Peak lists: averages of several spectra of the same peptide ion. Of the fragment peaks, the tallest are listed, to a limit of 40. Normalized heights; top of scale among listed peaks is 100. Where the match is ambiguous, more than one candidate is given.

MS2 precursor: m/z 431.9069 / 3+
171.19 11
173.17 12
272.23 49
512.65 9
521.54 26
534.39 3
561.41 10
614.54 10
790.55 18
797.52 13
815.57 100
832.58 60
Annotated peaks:
272.23 y2+
832.58 y7+
521.54 y10-H2O++
Call: SFGAVGTVFRPR
Probability: 0.60
Other candidates: none

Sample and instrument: The specimen is from Zea mays. Fragmentation technique: HCD. Expect fragment mass errors of up to 0.5 m/z.